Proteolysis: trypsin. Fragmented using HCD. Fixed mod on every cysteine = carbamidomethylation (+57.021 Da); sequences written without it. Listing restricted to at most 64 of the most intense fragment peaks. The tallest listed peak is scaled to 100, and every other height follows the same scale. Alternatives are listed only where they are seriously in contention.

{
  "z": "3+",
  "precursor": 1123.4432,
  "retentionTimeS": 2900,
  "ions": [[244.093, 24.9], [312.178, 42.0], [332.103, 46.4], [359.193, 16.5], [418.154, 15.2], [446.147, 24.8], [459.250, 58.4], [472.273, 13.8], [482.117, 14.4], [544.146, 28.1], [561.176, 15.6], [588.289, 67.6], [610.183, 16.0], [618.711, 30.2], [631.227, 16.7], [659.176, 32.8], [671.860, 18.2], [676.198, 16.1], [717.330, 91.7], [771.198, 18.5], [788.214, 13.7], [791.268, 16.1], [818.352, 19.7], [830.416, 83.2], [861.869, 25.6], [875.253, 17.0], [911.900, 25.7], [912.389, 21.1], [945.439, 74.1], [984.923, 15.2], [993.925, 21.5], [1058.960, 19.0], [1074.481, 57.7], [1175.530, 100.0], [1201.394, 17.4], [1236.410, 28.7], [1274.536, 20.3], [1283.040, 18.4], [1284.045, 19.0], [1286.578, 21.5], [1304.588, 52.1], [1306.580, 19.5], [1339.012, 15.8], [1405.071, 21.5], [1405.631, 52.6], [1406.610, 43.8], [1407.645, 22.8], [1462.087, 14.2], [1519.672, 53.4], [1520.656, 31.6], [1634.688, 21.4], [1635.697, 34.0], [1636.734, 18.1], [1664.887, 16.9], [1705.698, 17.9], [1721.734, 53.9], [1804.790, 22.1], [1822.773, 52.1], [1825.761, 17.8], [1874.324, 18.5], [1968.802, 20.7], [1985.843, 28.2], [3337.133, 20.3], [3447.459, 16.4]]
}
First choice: CGNNDDESTNEFYTSDNTETEDIEEFHR
ID confidence: 99%
Mods: only the fixed ones
Elemental formula: C136H194N38O61S
Theoretical neutral mass: 3367.2967 Da
Explained intensity: 68%
Cleavages seen: 20 of 27
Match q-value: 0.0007
Measured neutral mass: 3367.308 Da
Peptide ends: one end was not made by the enzyme
Annotated peaks: 1175.53 y9+; 717.33 y5+; 830.42 y6+; 945.44 y7+; 588.29 y4+; 459.25 y3+; 1074.48 y8+; 1721.73 y14+; 1519.67 y12+; 1405.63 y11+; 1304.59 y10+; 1822.77 y15+; 332.10 b3+; 312.18 y2+; 1635.70 y13+ M+1; 659.18 b6-NH3+; 1236.41 b11+; 1985.84 y16+; 544.15 b5-NH3+; 911.90 y15++; 244.09 int(NE); 446.15 b4+; 1804.79 y15-H2O+; 1286.58 y10-H2O+; 1634.69 y13+; 1968.80 y16-NH3+; 875.25 b8-NH3+; 676.20 b6+; 561.18 b5+; 984.92 y16-NH3++; 418.15 a4+; 1462.09 y24++; 788.21 b7-NH3+